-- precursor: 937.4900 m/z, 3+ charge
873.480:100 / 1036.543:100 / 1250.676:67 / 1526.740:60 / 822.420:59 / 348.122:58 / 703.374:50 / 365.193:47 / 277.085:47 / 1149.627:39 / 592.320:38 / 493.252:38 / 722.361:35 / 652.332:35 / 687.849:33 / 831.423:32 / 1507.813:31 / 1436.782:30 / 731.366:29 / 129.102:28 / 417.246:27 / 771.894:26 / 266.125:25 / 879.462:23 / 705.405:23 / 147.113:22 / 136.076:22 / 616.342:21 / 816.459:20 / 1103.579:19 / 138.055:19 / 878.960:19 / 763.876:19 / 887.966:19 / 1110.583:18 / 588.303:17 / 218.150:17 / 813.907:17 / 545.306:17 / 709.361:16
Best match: LNHQVLGFEHQASVTLYGLSAQAQAK (near certain, 99%)
Chemical formula: C125H196N36O38
Monoisotopic mass: 2809.4511 Da
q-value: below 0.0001
Interpreted peaks: 129.102 is y1-H2O | 136.076 is immonium Y | 147.113 is y1 | 218.150 is y2 | 266.125 is int(HQ) | 365.193 is b3 | 417.246 is y4 | 493.252 is b4 | 545.306 is y5 | 588.303 is b10^2 | 592.320 is b5 | 616.342 is y6 | 652.332 is b11^2 | 687.849 is b12^2 | 703.374 is y7 | 705.405 is b6 | 722.361 is b13-H2O^2 | 731.366 is b13^2 | 771.894 is b14-H2O^2 | 816.459 is y8 | 822.420 is b15-H2O^2 | 831.423 is b15^2 | 873.480 is y9 | 878.960 is b16-H2O^2 | 879.462 is b16-H2O^2 M+1 | 887.966 is b16^2 | 1036.543 is y10 | 1149.627 is y11 | 1250.676 is y12 | 1436.782 is y14 | 1507.813 is y15

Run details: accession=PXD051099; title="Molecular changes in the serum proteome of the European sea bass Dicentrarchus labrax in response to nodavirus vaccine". This sample is of Dicentrarchus labrax origin. Experimental condition: material: blood serum. The protein sample was treated with trypsin for digestion. Acquisition was done on Orbitrap Exploris 480.